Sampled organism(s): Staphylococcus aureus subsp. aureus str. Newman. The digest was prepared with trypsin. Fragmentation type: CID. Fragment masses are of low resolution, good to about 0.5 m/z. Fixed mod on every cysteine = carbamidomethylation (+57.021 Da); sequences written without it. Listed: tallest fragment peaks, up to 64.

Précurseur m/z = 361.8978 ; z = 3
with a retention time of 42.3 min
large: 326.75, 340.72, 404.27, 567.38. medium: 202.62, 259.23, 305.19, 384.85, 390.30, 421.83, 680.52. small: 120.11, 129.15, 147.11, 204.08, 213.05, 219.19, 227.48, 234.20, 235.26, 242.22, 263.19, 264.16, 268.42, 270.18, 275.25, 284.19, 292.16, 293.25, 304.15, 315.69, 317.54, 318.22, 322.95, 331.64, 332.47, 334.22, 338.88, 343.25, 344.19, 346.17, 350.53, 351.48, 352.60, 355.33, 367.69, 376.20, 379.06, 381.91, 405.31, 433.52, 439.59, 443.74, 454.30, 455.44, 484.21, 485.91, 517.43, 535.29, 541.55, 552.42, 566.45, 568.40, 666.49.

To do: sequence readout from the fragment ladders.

Precursor: m/z 361.8978; charge: 3+; neutral mass: 1082.672 Da.

y ladder, starting at 19.018 for water plus a proton, read from the C-terminus:
y1 147.11: +128.09 = K/Q
y2 234.20: +87.09 = S
y3 305.19: +70.99 = A
y4 404.27: +99.08 = V
y5 517.43: +113.16 = L/I
From the end of the y ladder to the whole peptide (MH+): 566.25 = a gap that this step does not resolve

b series, read from the N-terminus, beginning at a proton (1.007):
b2 242.22: +241.21 = a gap that may be K/Q + L/I (this step gives no order)
b4 454.30: +212.08 = a gap that may be D + P, or L/I + V (this step gives no order)
b5 567.38: +113.08 = L/I
b6 680.52: +113.14 = L/I

These steps get as far as <gap 241.21><gap 212.08>LLVAS(K/Q), leaving the gaps open. L stands for leucine or isoleucine, which have the same mass.

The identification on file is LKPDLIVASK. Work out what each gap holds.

241.21 Da is LK, whose residues add up to 241.179.
212.08 Da is PD, whose residues add up to 212.080.
Calculated mass 1082.670 Da; observed 1082.672 Da.

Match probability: 99%
Interpreted peaks: 129.15 (y1-H2O), 147.11 (y1), 202.62 (y4++), 234.20 (y2), 242.22 (b2), 259.23 (y5++), 284.19 (b5++), 305.19 (y3), 340.72 (b6++), 390.30 (b7++), 404.27 (y4), 405.31 (y4 isotope), 421.83 (y8++), 454.30 (b4), 517.43 (y5), 567.38 (b5), 568.40 (b5 isotope), 680.52 (b6)